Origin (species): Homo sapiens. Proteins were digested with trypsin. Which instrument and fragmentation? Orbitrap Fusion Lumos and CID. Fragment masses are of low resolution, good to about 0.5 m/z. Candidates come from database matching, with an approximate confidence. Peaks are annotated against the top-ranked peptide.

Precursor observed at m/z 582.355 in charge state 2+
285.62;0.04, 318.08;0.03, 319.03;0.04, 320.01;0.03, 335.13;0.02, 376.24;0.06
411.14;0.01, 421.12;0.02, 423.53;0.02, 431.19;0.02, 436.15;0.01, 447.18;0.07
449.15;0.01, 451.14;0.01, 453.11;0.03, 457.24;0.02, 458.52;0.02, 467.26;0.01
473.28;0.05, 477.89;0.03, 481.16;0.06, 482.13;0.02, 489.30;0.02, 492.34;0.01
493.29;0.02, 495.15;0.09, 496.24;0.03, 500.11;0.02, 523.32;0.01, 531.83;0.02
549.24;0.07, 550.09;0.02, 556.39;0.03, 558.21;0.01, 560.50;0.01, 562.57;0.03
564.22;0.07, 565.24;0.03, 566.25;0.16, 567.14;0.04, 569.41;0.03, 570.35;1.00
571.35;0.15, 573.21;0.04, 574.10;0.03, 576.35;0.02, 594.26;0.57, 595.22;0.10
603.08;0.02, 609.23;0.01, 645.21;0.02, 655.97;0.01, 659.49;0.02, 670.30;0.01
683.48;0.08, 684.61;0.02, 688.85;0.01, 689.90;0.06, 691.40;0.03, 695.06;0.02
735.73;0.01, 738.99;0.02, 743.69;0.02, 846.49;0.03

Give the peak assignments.
376.24 = y1; 473.28 = y2; 570.35 = y3; 683.48 = y4; 846.49 = y5; 318.08 = b3; 481.16 = b4; 594.26 = b5; 691.40 = b6; 576.35 = b5-H2O; 566.25 = a5; 482.13 = b4 iso1; 571.35 = y3 iso1; 595.22 = b5 iso1; 684.61 = y4 iso1

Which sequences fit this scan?
FAVYLPPK[TMT6plex]
Certainty: secure

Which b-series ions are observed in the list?
b3, b4, b5 and b6.